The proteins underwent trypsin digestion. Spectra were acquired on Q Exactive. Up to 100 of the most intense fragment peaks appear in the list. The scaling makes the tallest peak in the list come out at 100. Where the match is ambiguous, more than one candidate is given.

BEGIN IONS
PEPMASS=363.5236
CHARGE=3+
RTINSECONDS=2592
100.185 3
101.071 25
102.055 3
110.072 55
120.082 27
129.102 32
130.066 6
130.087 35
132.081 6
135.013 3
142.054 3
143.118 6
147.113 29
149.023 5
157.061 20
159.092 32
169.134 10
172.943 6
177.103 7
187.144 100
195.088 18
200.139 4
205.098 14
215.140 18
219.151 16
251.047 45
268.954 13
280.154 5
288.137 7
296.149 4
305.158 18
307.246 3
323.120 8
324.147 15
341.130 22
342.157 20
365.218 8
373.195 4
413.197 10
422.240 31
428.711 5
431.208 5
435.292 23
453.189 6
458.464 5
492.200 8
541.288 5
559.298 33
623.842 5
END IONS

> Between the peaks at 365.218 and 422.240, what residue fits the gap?
The spacing comes out at 57.022. That corresponds to glycine (G), residue mass 57.021.

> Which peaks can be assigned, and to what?
147.113 y1, 365.218 y3, 422.240 y4, 559.298 y5, 280.154 y5²⁺, 373.195 y6²⁺, 215.140 b2, 129.102 y1-H2O, 130.087 y1-NH3, 200.139 y2-H2O, 428.711 y7-H2O²⁺, 187.144 a2, 177.103 int(GF-CO), 195.088 int(HG), 205.098 int(GF), 296.149 int(WH-CO), 324.147 int(WH), 342.157 int(HGF), 413.197 int(HGFA), 453.189 int(EWH), 102.055 E immonium, 110.072 H immonium, 120.082 F immonium, 159.092 W immonium

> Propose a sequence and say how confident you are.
{"TLEWHGFAK": 0.99}

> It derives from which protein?
Autotransporter domain-containing protein (HMPREF9195_01204, A0AA87NRW3, Treponema medium), residues 62 to 70.

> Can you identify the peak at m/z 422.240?
The ion y4 gives the peak at m/z 422.240; it corresponds to the last 4 residues (GFAK), charge 1+.

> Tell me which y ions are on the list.
y1, y3, y4, y5 and y6.

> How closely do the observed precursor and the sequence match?
Taking 363.5223 as the calculated m/z, the error equals +3.6 ppm.